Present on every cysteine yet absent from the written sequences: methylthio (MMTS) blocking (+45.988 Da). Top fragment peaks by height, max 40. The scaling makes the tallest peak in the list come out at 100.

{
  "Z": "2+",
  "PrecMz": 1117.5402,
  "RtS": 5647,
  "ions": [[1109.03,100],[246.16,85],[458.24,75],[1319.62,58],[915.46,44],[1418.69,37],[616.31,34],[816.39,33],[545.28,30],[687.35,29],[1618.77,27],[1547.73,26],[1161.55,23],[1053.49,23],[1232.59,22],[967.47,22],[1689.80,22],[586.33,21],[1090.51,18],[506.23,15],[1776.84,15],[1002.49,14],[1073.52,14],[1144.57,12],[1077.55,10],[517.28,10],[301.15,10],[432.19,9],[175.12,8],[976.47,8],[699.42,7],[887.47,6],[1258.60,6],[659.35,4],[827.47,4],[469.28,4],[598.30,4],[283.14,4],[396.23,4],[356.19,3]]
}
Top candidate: KGDMLAAEVSAANCQLKPDAR
Certainty: 0.99
Cleavages seen: 18 of 20
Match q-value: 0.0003
Protein: Cysteine protease inhibitor (CPI, L0HAX6)
Protein's organism: Heligmosomoides polygyrus
Observed mass: 2233.066 Da
Residues whose order the peaks leave open: G2-D3, P18-D19
Peak annotations: 175.12 (y1), 246.16 (y2), 283.14 (b3-H2O), 301.15 (b3), 432.19 (b4), 458.24 (y4), 517.28 (a5), 545.28 (b5), 586.33 (y5), 598.30 (b6-H2O), 616.31 (b6), 659.35 (a7), 687.35 (b7), 699.42 (y6), 816.39 (b8), 827.47 (y7), 887.47 (a9), 915.46 (b9), 967.47 (y18^2), 976.47 (y8), 1002.49 (b10), 1053.49 (y20^2), 1073.52 (b11), 1090.51 (y9), 1109.03 (precursor-NH3^2), 1144.57 (b12), 1161.55 (y10), 1232.59 (y11), 1258.60 (b13), 1319.62 (y12), 1418.69 (y13), 1547.73 (y14), 1618.77 (y15), 1689.80 (y16), 1776.84 (b17)

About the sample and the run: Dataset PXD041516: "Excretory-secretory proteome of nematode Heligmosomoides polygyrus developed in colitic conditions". The sample was taken from Heligmosomoides polygyrus bakeri. The sample: material: excretory-secretory products; time: L4 stage (6 days post infection). Digest: trypsin. The instrument in this experiment was LTQ Orbitrap Elite.